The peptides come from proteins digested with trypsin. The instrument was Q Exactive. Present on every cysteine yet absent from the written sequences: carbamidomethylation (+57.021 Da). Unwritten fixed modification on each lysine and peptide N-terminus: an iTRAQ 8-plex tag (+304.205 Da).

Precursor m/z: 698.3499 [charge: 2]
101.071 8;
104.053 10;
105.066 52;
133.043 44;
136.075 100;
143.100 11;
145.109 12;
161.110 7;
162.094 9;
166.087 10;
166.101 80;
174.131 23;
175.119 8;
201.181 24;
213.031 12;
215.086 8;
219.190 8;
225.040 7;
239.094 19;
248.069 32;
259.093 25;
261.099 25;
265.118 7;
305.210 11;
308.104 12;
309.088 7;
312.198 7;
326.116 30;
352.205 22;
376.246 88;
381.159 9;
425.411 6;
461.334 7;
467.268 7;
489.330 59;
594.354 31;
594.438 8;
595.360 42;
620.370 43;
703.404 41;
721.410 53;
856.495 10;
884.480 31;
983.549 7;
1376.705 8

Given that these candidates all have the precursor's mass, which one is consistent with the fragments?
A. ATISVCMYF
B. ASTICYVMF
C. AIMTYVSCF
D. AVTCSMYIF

Candidate C.

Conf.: 99%
Fragment matches:
m/z 166.087: y1
m/z 326.116: y2
m/z 376.246: b1
m/z 489.330: b2
m/z 620.370: b3
m/z 721.410: b4
m/z 884.480: b5
m/z 983.549: b6
m/z 308.104: y2-H2O
m/z 703.404: b4-H2O
m/z 461.334: a2
m/z 248.069: int(SC)
m/z 265.118: int(TY)
m/z 104.053: imm(M)
m/z 133.043: imm(C(cam))
m/z 136.075: imm(Y)
m/z 305.210: intact tag